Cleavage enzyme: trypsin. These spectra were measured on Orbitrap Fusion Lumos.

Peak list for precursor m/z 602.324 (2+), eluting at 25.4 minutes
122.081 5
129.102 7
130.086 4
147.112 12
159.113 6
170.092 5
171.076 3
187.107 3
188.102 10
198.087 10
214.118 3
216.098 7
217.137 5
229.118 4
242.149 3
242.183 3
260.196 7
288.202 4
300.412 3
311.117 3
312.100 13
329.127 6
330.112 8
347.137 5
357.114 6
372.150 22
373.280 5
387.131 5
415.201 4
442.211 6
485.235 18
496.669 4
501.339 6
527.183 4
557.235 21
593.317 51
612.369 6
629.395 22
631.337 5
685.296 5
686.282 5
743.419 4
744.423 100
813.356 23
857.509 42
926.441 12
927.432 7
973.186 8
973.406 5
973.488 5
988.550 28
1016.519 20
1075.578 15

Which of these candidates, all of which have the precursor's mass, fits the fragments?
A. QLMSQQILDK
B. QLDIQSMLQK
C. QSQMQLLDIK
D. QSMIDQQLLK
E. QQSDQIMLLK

D (QSMIDQQLLK).

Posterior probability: 99%
Explained peaks: y1-H2O at 129.10, y1-NH3 at 130.09, y1 at 147.11, a2 at 188.10, b2-H2O at 198.09, b2 at 216.10, int(ID) at 229.12, int(QL) at 242.15, y2-H2O at 242.18, y2 at 260.20, b3-H2O at 329.13, b3-NH3 at 330.11, b3 at 347.14, int(DQQ) at 372.15, y3 at 373.28, b4-H2O at 442.21, int(IDQQ) at 485.24, y4 at 501.34, b5-H2O at 557.24, precursor-H2O^2 at 593.32, y5-NH3 at 612.37, y5 at 629.40, b6-H2O at 685.30, b6-NH3 at 686.28, y6 at 744.42, b7-H2O at 813.36, y7 at 857.51, b8-H2O at 926.44, y8 at 988.55, y9 at 1075.58